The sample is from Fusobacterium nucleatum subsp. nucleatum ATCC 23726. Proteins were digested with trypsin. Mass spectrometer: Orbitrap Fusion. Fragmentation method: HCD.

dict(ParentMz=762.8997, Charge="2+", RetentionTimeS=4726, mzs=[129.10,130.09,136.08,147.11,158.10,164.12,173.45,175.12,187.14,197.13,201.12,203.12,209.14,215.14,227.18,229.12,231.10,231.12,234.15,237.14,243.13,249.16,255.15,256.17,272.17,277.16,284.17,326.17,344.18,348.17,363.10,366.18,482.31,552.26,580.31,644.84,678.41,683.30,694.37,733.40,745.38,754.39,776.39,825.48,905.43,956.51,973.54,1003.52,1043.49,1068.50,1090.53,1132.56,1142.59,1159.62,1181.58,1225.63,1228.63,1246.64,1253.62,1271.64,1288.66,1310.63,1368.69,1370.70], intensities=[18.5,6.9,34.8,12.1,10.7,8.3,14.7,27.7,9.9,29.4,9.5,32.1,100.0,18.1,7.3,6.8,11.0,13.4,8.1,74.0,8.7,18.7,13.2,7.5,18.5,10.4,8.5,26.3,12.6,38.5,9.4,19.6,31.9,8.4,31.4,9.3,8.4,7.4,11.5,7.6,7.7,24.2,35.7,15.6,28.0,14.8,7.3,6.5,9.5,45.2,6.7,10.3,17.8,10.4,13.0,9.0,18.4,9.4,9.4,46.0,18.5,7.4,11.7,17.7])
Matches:
* HVEWMFGRPIPR 0.99
Formula: C71H105N21O15S; Precursor mass error: +1.9 ppm; Intensity explained: 53%; Bond coverage: 8 of 11; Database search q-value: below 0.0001; Protein match: Uncharacterized protein (HMPREF0397_0245, D5RAL0); Protein's organism: Fusobacterium nucleatum; Order taken from the database: F6-R8, P9-I10
Ions assigned: 175.12 (y1), 201.12 (internal VE-CO), 209.14 (a2), 229.12 (internal VE), 237.14 (b2), 255.15 (y2-NH3), 272.17 (y2), 348.17 (b3-H2O), 366.18 (b3), 482.31 (y4), 552.26 (b4), 580.31 (y9²⁺), 644.84 (y10²⁺), 678.41 (y6-NH3), 683.30 (b5), 694.37 (y11²⁺), 754.39 (parent-NH3²⁺), 825.48 (y7-NH3), 956.51 (y8-NH3), 973.54 (y8), 1043.49 (b8), 1142.59 (y9-NH3), 1159.62 (y9), 1225.63 (a10), 1253.62 (b10), 1271.64 (y10-NH3), 1288.66 (y10), 1370.70 (y11-NH3)